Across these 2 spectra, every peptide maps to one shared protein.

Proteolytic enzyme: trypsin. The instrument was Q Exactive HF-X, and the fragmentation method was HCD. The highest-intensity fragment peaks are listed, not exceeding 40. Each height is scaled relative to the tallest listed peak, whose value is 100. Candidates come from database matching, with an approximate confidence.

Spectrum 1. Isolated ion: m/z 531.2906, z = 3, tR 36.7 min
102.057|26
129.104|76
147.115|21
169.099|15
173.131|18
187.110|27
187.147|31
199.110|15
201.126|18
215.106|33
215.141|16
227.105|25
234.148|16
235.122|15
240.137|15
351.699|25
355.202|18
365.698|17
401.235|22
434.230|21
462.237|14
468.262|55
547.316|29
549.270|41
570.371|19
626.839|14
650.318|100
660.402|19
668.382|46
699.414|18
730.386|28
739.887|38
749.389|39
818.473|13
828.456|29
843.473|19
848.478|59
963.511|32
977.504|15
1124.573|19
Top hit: IPEKFEVVTSNNSK
Certainty: 99%
Fragment assignments:
102.057|26 <immonium E>
129.104|76 <y1-18>
147.115|21 <y1>
169.099|15 <?>
173.131|18 <?>
187.110|27 <?>
187.147|31 <?>
199.110|15 <?>
201.126|18 <?>
215.106|33 <?>
215.141|16 <?>
227.105|25 <?>
234.148|16 <y2>
235.122|15 <?>
240.137|15 <?>
351.699|25 <?>
355.202|18 <internal PEK>
365.698|17 <?>
401.235|22 <?>
434.230|21 <?>
462.237|14 <y4>
468.262|55 <?>
547.316|29 <?>
549.270|41 <y5>
570.371|19 <?>
626.839|14 <y11^2+>
650.318|100 <y6>
660.402|19 <?>
668.382|46 <?>
699.414|18 <?>
730.386|28 <internal PEKFEV>
739.887|38 <y13^2+>
749.389|39 <y7>
818.473|13 <?>
828.456|29 <?>
843.473|19 <b7>
848.478|59 <?>
963.511|32 <?>
977.504|15 <y9>
1124.573|19 <y10>
Probable co-eluting peptide: VDSTILGTEK, charge 2, m/z 531.79; its peaks: b2 at 215.106 | y4 at 434.230 | y5 at 547.316 | y6 at 660.402 | y8 at 848.478 | y9 at 963.511

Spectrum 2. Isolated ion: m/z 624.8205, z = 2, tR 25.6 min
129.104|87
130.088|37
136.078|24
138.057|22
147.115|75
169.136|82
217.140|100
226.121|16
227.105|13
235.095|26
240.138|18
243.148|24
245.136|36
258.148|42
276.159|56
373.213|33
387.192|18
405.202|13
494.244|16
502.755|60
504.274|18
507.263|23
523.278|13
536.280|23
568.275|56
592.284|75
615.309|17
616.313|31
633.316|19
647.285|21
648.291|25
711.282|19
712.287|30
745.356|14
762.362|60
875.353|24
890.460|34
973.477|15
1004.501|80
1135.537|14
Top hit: LMNKEEVEEK
Certainty: 99%
Fragment assignments:
129.104|87 <y1-18>
130.088|37 <y1-17>
136.078|24 <?>
138.057|22 <?>
147.115|75 <y1>
169.136|82 <?>
217.140|100 <a2>
226.121|16 <?>
227.105|13 <?>
235.095|26 <?>
240.138|18 <?>
243.148|24 <internal NK>
245.136|36 <b2>
258.148|42 <y2-18>
276.159|56 <y2>
373.213|33 <?>
387.192|18 <y3-18>
405.202|13 <y3>
494.244|16 <y8-17^2+>
502.755|60 <y8^2+>
504.274|18 <y4>
507.263|23 <?>
523.278|13 <?>
536.280|23 <?>
568.275|56 <y9^2+>
592.284|75 <?>
615.309|17 <y5-18>
616.313|31 <b5>
633.316|19 <y5>
647.285|21 <?>
648.291|25 <?>
711.282|19 <?>
712.287|30 <?>
745.356|14 <b6>
762.362|60 <y6>
875.353|24 <?>
890.460|34 <y7>
973.477|15 <b8>
1004.501|80 <y8>
1135.537|14 <y9>

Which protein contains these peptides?
Catabolite control protein A (ccpA, A0A4R9CF12, Carnobacterium divergens).

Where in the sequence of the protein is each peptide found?
IPEKFEVVTSNNSK (266-279), LMNKEEVEEK (309-318).

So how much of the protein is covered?
A total of 24 of 334 residues (7%).